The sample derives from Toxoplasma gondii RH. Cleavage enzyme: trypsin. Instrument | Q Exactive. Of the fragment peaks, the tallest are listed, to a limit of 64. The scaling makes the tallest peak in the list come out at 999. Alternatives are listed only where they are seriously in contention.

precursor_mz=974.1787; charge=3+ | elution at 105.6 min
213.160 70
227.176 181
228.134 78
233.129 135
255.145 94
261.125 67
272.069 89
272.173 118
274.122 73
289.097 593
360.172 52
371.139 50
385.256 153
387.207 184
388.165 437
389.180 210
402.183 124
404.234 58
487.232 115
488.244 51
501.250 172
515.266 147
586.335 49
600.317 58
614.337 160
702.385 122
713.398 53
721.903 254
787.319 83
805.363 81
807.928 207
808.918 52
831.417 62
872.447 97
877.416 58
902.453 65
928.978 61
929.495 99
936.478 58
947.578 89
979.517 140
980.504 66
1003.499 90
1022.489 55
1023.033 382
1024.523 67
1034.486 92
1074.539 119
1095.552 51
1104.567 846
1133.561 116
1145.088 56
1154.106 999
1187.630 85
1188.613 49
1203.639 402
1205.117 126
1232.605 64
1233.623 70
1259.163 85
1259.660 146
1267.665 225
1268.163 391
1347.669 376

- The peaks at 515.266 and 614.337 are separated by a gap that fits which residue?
  Measured gap 99.071 versus residue mass 99.068: a match to valine (V).

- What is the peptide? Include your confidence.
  {"IIC[Carbamidomethyl]QVVYSTIEGDRVLATAESTELPR": "99%"}

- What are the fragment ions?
  VL internal 213.160
b2 227.176
QV internal 228.134
y2-NH3 255.145
y2 272.173
IC[Carbamidomethyl] internal 274.122
C[Carbamidomethyl]Q internal 289.097
y3 385.256
b3 387.207
C[Carbamidomethyl]QV internal 388.165
IC[Carbamidomethyl]Q internal 402.183
C[Carbamidomethyl]QVV internal 487.232
IC[Carbamidomethyl]QV internal 501.250
b4 515.266
a5 586.335
b5 614.337
y6 702.385
b6 713.398
y13++ 721.903
y15++ 807.928
b14-H2O++ 808.918
y7 831.417
y16++ 872.447
y8 902.453
y17++ 928.978
y25+++ 936.478
y18++ 979.517
y9 1003.499
y19++ 1023.033
y10 1074.539
y20-H2O++ 1095.552
y20++ 1104.567
b21-NH3++ 1145.088
y21++ 1154.106
y11 1187.630
y22++ 1203.639
y23-NH3++ 1259.163
y23-NH3++ M+1 1259.660
y23++ 1267.665
y23++ M+1 1268.163
y24++ 1347.669